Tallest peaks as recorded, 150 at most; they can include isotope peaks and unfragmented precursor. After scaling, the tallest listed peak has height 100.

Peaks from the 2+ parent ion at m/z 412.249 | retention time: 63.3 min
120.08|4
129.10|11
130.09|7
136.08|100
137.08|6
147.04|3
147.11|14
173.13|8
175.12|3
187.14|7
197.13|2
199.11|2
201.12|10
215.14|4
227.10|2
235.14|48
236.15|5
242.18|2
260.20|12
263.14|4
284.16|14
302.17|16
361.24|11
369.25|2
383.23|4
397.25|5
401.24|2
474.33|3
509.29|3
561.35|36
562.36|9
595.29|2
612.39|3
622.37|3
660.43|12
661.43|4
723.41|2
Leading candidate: YVSLTIK, 0.99
Calculated monoisotopic mass: 822.4851 Da; Bond coverage: 6 of 6; From protein: Myomesin 2 (Myom2, A0A8I6AC90); Position in protein: 1460-1466; Observed mass: 822.483 Da; Order taken from the database: none
Ions assigned: y1-H2O at 129.10, y1-NH3 at 130.09, immonium Y at 136.08, immonium Y 13C at 137.08, y1 at 147.11, int. SL-CO at 173.13, int. LT-CO at 187.14, int. LT-H2O at 197.13, int. SL at 201.12, int. LT at 215.14, a2 at 235.14, a2 13C at 236.15, y2-H2O at 242.18, y2 at 260.20, b2 at 263.14, int. SLT-H2O at 284.16, int. SLT at 302.17, y3 at 361.24, int. VSLT at 401.24, y4 at 474.33, y5 at 561.35, y6 at 660.43, y6 13C at 661.43

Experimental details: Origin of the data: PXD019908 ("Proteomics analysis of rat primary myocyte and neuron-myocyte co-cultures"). The origin of the sample is Rattus norvegicus. Cell lysates run briefly into SDS-PAGE, in-gel reduction, alkylation and trypsin digestion; nanoLC on 50 cm C18 column with 2 h gradient, Q Exactive label-free DDA. Proteins were digested with trypsin. Acquired on Q Exactive.